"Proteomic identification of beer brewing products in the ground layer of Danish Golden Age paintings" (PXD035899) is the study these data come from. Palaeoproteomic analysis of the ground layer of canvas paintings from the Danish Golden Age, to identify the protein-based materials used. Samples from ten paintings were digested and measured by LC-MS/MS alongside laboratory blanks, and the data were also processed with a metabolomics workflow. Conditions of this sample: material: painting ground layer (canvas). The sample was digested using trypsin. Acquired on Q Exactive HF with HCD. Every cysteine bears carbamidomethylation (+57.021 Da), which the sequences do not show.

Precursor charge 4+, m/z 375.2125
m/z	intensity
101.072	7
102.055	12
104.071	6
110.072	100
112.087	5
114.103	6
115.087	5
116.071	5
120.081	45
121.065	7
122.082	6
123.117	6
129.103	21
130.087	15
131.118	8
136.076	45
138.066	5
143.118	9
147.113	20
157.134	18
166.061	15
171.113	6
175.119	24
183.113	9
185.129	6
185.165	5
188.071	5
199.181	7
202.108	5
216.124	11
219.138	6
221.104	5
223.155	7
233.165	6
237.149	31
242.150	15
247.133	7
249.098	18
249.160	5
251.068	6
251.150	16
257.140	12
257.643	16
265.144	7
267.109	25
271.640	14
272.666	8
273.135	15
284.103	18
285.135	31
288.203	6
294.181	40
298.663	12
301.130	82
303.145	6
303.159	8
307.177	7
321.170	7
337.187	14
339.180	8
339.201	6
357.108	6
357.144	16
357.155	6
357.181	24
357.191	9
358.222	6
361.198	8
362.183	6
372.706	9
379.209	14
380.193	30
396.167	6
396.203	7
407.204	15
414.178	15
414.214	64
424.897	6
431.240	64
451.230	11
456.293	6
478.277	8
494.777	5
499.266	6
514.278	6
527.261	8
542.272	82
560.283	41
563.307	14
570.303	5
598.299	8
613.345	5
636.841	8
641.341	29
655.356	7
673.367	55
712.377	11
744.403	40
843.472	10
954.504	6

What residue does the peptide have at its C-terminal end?
Lysine, written K.

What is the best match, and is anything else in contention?
LYHLQVALEHFK, 0.99

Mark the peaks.
101.072 = Q immonium | 102.055 = E immonium | 110.072 = H immonium | 120.081 = F immonium | 129.103 = y1-H2O | 130.087 = y1-NH3 | 136.076 = Y immonium | 143.118 = internal VA-CO | 147.113 = y1 | 157.134 = internal AL-CO | 171.113 = internal VA | 185.129 = internal AL | 216.124 = y3 2+ | 223.155 = internal HL-CO | 242.150 = internal LQ | 249.098 = internal EH-H2O | 249.160 = a2 | 251.150 = internal HL | 257.140 = internal HF-CO | 267.109 = internal EH | 271.640 = y4-H2O 2+ | 273.135 = internal YH-CO | 285.135 = internal HF | 294.181 = y2 | 301.130 = internal YH | 337.187 = y5 2+ | 362.183 = internal LEH-H2O | 372.706 = y6 2+ | 379.209 = internal HLQ | 380.193 = internal LEH | 396.167 = internal EHF-H2O | 396.203 = b3-H2O | 414.178 = internal EHF | 414.214 = b3 | 431.240 = y3 | 451.230 = internal ALEH | 478.277 = internal HLQV | 527.261 = internal LEHF | 542.272 = y4-H2O | 560.283 = y4 | 655.356 = b5 | 673.367 = y5 | 744.403 = y6 | 843.472 = y7 | 954.504 = y8-NH3

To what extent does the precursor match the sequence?
The m/z calculates to 375.2108, so the error is +4.6 ppm.

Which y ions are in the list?
y1, y2, y3, y4, y5, y6 and y7.